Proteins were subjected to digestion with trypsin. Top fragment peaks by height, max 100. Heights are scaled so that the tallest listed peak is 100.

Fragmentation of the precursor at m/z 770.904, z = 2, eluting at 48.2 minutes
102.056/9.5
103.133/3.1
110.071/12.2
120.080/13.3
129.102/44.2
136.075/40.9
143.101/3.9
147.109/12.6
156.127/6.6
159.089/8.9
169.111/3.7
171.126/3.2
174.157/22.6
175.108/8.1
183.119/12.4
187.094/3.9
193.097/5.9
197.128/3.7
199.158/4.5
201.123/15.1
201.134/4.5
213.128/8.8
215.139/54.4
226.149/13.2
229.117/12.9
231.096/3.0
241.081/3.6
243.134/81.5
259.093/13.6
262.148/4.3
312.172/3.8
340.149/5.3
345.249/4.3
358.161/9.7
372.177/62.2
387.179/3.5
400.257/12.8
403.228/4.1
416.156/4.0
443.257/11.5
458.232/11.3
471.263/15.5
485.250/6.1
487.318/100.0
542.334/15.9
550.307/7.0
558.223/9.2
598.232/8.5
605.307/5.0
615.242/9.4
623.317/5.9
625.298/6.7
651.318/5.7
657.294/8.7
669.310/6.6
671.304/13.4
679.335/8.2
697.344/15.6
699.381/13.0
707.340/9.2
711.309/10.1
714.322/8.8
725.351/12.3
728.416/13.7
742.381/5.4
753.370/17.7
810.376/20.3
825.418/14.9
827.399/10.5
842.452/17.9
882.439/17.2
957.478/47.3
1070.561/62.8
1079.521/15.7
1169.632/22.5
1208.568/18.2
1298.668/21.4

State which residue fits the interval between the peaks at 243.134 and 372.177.
gap=129.043; residue=glutamate (E); residue mass=129.043

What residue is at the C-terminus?
Lysine (K).

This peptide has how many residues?
14 residues in total.

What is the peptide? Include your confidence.
LEEVLDNWAAGVPK
Certainty: 99%

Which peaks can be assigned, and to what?
y4	400.26
y6	542.33
y7	728.42
y8	842.45
y9	957.48
y10	1070.56
y11	1169.63
y12	1298.67
b2	243.13
b3	372.18
y1-H2O	129.10
y8-NH3	825.42
a2	215.14
int. EEV-H2O	340.15
int. EEV	358.16
int. DNW	416.16
imm. E	102.06